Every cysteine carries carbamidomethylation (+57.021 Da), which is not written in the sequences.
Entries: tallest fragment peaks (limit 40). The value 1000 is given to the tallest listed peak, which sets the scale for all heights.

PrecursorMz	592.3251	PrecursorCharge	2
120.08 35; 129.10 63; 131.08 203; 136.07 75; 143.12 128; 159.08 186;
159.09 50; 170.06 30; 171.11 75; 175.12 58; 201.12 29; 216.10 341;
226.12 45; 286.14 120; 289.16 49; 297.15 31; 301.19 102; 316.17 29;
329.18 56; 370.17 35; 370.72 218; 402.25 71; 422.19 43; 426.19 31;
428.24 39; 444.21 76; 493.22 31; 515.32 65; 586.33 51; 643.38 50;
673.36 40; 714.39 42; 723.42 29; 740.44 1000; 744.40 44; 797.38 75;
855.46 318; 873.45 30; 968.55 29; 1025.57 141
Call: SAGLDPQLLNR (0.99)
Modified residues: none
Monoisotopic mass: 1182.6357 Da
Share of listed intensity explained: 82%
Bond coverage: 9 of 10
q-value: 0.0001
From protein: Probable delta-1-pyrroline-5-carboxylate synthase (alh-13, P54889)
Position in protein: 409-419
Organism: Caenorhabditis elegans
Marked peaks:
* 175.12 = y1
* 289.16 = y2
* 402.25 = y3
* 515.32 = y4
* 643.38 = y5
* 740.44 = y6
* 370.72 = y6^2+
* 855.46 = y7
* 428.24 = y7^2+
* 968.55 = y8
* 1025.57 = y9
* 159.08 = b2
* 216.10 = b3
* 329.18 = b4
* 444.21 = b5
* 723.42 = y6-NH3
* 426.19 = b5-H2O
* 131.08 = a2
* 301.19 = a4
* 143.12 = int. GL-CO
* 171.11 = int. GL
* 226.12 = int. PQ
* 286.14 = int. GLD

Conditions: Sampled organism(s): Caenorhabditis elegans. Experimental condition: material: embryos; treatment: heat stress (26 °C); extract: GFP-Trap immunoprecipitation. Proteolysis: trypsin. How were the spectra acquired? On Orbitrap Exploris 480, using HCD.